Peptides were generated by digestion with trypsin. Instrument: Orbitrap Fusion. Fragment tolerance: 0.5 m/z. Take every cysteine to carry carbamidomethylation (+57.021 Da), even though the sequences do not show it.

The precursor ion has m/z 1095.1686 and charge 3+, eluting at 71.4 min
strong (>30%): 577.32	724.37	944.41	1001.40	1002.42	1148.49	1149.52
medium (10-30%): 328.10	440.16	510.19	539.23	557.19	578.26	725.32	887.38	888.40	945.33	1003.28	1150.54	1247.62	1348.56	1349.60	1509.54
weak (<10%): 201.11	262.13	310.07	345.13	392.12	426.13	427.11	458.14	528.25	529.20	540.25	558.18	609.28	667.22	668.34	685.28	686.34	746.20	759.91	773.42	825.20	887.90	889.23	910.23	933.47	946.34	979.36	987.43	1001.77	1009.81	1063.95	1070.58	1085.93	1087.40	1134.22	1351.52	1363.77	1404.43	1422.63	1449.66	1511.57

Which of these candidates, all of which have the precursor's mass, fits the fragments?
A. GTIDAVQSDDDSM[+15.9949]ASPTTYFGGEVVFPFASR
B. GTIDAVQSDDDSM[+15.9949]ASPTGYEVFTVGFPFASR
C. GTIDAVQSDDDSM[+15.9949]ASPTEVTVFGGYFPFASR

C fits best. Matched b and y ions: 13 for A, 14 for B and 18 for C.

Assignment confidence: 0.99
Matched peaks: 262.13: y2+, 577.32: y5+, 724.37: y6+, 944.41: y8+, 1001.40: y9+, 1148.49: y10+, 1247.62: y11+, 1348.56: y12+, 888.40: y16++, 458.14: b5+, 557.19: b6+, 685.28: b7+, 1351.52: b13+, 1422.63: b14+, 1509.54: b15+, 1511.57: b29++, 440.16: b5-H2O+, 539.23: b6-H2O+, 746.20: b15-H2O++, 529.20: a6+, 887.38: y7+ or b9+, 540.25: b6-H2O+ 13C, 578.26: y5+ 13C, 725.32: y6+ 13C, 945.33: y8+ 13C, 1149.52: y10+ 13C